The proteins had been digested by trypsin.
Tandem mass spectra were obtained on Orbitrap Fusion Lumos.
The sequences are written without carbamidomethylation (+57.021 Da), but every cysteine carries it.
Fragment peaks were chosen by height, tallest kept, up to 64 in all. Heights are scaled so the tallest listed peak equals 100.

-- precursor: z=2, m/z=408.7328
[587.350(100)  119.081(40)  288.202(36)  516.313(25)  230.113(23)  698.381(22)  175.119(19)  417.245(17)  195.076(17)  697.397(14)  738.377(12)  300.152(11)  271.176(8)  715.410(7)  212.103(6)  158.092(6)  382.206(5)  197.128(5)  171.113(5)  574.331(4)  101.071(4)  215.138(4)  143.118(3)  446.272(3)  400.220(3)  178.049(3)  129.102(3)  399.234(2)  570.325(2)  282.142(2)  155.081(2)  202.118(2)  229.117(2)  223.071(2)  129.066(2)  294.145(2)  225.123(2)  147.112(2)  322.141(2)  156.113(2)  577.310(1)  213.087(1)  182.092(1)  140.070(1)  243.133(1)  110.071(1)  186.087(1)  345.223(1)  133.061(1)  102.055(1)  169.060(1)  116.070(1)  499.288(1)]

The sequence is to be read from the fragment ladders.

The precursor sits at m/z 408.7328 with charge 2+, so the neutral mass is 815.451 Da.

The y series is read from the C-terminus and starts from water plus a proton (19.018):
y1 175.119: +156.101 = R
y2 288.202: +113.083 = L/I
y3 417.245: +129.043 = E
y4 516.313: +99.068 = V
y5 587.350: +71.037 = A
y6 715.410: +128.060 = Q
From the final y ion to the full peptide (MH+): 101.05 = T

b series from the N-terminal end, starting value H+ (1.007):
b2 230.113: +229.106 = a gap, perhaps Q + T
b4 400.220: +170.107 = a gap, perhaps A + V, or G + L/I
From the final b ion to the whole peptide (MH+ minus water): 398.23 = unidentified residues

The peptide matched here is TQAVELR; its mass is calculated as 815.450 Da. The mass differences alone cannot distinguish L from I.

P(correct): 99%
Labelled peaks: immonium Q at 101.071 | immonium E at 102.055 | int(AV-CO) at 143.118 | y1-NH3 at 158.092 | int(AV) at 171.113 | y1 at 175.119 | a2 at 202.118 | b2-H2O at 212.103 | b2-NH3 at 213.087 | int(EL-CO) at 215.138 | int(EL-H2O) at 225.123 | int(VE) at 229.117 | b2 at 230.113 | int(EL) at 243.133 | y2-NH3 at 271.176 | y2 at 288.202 | b4-H2O at 382.206 | y3-H2O at 399.234 | b4 at 400.220 | y3 at 417.245 | y4-NH3 at 499.288 | y4 at 516.313 | y5-NH3 at 570.325 | y5 at 587.350 | y6-H2O at 697.397 | y6-NH3 at 698.381 | y6 at 715.410